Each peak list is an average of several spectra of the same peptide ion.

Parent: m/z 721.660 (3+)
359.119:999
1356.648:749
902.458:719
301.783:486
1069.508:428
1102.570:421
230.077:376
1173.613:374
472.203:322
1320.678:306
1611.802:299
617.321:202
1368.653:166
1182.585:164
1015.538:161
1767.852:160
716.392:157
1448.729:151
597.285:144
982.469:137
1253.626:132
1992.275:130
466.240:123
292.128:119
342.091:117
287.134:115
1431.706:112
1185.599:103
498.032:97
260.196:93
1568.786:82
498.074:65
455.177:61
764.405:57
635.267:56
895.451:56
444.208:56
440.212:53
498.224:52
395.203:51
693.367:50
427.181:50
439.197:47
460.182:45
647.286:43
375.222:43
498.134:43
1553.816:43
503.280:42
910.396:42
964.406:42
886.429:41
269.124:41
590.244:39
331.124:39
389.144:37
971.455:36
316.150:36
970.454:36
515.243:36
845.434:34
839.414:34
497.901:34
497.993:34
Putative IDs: {"DNEIY(ph)QFASIGEVNQDLK": "highly likely", "DNEIYQFAS(ph)IGEVNQDLK": "less likely"}
Localization is not certain.
Modifications: phosphorylation on Y5
Theoretical neutral mass: 2161.9569 Da
Cleavages seen: 15 of 17
Source protein: Acyl-[acyl-carrier-protein]--UDP-N-acetylglucosamine O-acyltransferase (lpxA, P0A722)
Fragment ions for the first candidate: 260.196 y2, 375.222 y3, 503.280 y4, 617.321 y5, 716.392 y6, 845.434 y7, 902.458 y8, 1015.538 y9, 1102.570 y10, 1173.613 y11, 1320.678 y12, 1448.729 y13, 230.077 b2, 359.119 b3, 472.203 b4, 1431.706 y13-NH3, 342.091 b3-NH3, 455.177 b4-NH3, 331.124 a3, 444.208 a4

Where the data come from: This one is from Escherichia coli. Fragmentation type: HCD.